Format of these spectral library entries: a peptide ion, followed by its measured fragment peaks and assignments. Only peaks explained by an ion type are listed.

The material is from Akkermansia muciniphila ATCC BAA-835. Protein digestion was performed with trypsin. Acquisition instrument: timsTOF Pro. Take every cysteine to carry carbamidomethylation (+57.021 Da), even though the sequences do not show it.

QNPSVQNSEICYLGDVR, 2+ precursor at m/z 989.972
427.194, 1 [b4] | 446.228, 4 [y4] | 508.246, 5 [b5-H2O] | 526.253, 1 [b5] | 559.319, 5 [y5] | 722.379, 1 [y6] | 727.334, 3 [y12 2+] | 768.352, 1 [b7] |
860.398, 1 [y15-NH3 2+] | 882.406, 5 [y7] | 1097.534, 1 [b10] | 1325.624, 1 [y11] | 1736.817, 16 [y15] | 1978.923, 100 [prec]
Estimated confidence: 90%

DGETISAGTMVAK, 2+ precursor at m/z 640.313
284.087, 5 [b3-H2O] | 302.097, 8 [b3] | 302.170, 4 [int TIS] | 375.148, 5 [a4] | 385.133, 18 [b4-H2O] | 403.147, 30 [b4] | 488.232, 4 [a5] | 498.218, 28 [b5-H2O] |
516.227, 6 [b5] | 549.300, 2 [y5] | 585.249, 5 [b6-H2O] | 588.315, 3 [y6-H2O] | 606.326, 31 [y6] | 656.290, 3 [b7-H2O] | 674.298, 5 [b7] | 677.363, 33 [y7] |
746.385, 11 [y8-H2O] | 764.393, 100 [y8] | 859.463, 3 [y9-H2O] | 877.476, 21 [y9] | 960.522, 7 [y10-H2O] | 978.525, 26 [y10]
Estimated confidence: 99%

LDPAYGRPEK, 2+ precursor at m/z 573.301
284.124, 2 [int DPA] | 373.209, 1 [y3] | 450.732, 1 [y8-NH3 2+] | 529.304, 1 [y4] | 545.279, 3 [int PAYGR] | 568.317, 1 [y5-H2O] | 586.330, 11 [y5] | 732.361, 1 [y6-NH3] |
749.389, 25 [y6] | 820.424, 14 [y7] | 899.479, 3 [y8-H2O] | 917.481, 100 [y8] | 1014.499, 1 [y9-H2O] | 1032.509, 12 [y9] | 1145.588, 34 [prec]
Estimated confidence: 99%

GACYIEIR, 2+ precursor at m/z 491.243
288.206, 14 [y2] | 400.217, 12 [y3-NH3] | 417.245, 23 [y3] | 418.209, 6 [y6-H2O 2+] | 462.738, 7 [y7 2+] | 530.327, 58 [y4] | 693.391, 100 [y5] | 853.424, 57 [y6]
Estimated confidence: 99%